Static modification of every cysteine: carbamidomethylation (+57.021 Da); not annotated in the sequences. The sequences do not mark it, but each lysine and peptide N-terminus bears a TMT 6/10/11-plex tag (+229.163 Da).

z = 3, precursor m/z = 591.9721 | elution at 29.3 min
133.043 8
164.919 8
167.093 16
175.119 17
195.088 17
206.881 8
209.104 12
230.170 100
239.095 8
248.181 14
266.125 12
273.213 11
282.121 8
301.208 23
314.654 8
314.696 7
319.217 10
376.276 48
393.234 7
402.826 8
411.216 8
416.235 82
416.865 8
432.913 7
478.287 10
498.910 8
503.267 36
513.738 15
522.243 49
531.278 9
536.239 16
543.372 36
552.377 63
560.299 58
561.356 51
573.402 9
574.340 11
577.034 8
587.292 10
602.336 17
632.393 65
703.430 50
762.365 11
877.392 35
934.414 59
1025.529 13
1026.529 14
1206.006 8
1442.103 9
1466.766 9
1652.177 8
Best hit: ADSVCDGHAAGQK [very high]
PTMs: only the fixed ones; Molecular formula: C67[13C]8H122N20[15N]2O25S; Monoisotopic mass: 1772.8881 Da; Explained intensity: 59%; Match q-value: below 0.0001; Taxon: Mus musculus; Residues whose order the peaks leave open: G11-Q12
Ion assignments:
  376.276 y_1
  561.356 y_3
  632.393 y_4
  703.430 y_5
  301.208 b_1
  416.235 b_2
  503.267 b_3
  602.336 b_4
  762.365 b_5
  877.392 b_6
  934.414 b_7
  536.239 b_8(2+)
  273.213 a_1
  574.340 a_4
  167.093 internal GH-CO
  195.088 internal GH
  209.104 internal HA
  266.125 internal GHA
  133.043 immonium C(cam)
  230.170 whole tag

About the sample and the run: Material from Mus musculus was analysed. Enzyme used for proteolysis: trypsin. MS/MS acquired on Orbitrap Fusion Lumos.